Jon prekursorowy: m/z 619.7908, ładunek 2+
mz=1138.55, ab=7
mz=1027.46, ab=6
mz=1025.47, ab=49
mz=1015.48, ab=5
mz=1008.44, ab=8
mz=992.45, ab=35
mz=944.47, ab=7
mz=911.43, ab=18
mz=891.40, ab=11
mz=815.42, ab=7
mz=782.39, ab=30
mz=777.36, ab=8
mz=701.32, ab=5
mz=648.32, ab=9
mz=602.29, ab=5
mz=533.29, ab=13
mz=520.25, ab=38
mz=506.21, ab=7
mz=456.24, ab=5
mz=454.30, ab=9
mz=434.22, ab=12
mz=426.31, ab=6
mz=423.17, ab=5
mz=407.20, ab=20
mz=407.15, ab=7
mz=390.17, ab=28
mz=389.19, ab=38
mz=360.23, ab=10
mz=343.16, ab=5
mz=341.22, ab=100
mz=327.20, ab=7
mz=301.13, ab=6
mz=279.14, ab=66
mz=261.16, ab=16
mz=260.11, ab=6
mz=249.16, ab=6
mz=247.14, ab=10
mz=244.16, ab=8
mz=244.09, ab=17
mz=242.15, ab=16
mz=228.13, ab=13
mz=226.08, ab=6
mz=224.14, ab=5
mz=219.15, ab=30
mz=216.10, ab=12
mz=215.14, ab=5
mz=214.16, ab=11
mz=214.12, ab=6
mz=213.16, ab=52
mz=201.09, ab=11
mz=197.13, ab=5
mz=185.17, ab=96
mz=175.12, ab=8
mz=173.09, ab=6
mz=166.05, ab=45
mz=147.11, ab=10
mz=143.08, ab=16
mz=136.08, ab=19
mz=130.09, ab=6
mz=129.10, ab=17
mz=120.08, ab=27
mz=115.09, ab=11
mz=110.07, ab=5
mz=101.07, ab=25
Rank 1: FVTNEDVGAMR, 0.90
Chemical formula: C52H83N15O18S; Calculated monoisotopic mass: 1237.5761 Da; Mass error: -7.3 ppm; Intensity explained: 18%; Bond coverage: 7 of 10; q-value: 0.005
Ion assignments: 120.08 imm(F) | 175.12 y1 | 219.15 a2 | 247.14 b2 | 389.19 y7^2 | 434.22 y4 | 533.29 y5 | 648.32 y6 | 777.36 y7 | 891.40 y8 | 992.45 y9

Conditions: The protein sample was treated with trypsin for digestion. Fragmentation type: HCD.